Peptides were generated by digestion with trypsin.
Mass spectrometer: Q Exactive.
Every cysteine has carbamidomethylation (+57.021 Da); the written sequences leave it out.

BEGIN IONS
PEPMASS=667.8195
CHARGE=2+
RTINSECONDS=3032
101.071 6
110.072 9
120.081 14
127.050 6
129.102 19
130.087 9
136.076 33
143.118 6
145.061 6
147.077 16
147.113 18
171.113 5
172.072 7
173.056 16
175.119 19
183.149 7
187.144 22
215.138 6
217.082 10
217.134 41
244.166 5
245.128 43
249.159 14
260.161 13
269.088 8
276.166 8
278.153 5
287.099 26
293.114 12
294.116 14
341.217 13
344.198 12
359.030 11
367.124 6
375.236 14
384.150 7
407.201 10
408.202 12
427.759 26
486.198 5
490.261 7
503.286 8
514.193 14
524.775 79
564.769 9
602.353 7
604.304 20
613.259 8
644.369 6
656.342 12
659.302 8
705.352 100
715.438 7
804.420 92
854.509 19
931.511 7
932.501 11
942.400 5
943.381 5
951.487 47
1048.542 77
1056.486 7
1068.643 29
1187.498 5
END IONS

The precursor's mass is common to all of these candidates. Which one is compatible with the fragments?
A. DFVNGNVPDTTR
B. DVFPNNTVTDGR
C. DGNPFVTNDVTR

Select C (DGNPFVTNDVTR). b and y ions matched in the spectrum: 2 for A, 1 for B and 13 for C.

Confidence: very high
Fragment annotation: immonium F (120.081) | a_2 (145.061) | internal-GN (172.072) | b_2 (173.056) | y_1 (175.119) | internal-PF-28 (217.134) | internal-PF (245.128) | b_3-18 (269.088) | y_2 (276.166) | b_3 (287.099) | internal-PFV (344.198) | b_4-17 (367.124) | y_3 (375.236) | b_4 (384.150) | y_4 (490.261) | b_5-17 (514.193) | y_9^2+ (524.775) | y_5 (604.304) | b_6-17 (613.259) | prec-17^2+ (659.302) | y_6 (705.352) | y_7 (804.420) | b_9-18 (942.400) | b_9-17 (943.381) | y_8 (951.487) | y_9 (1048.542)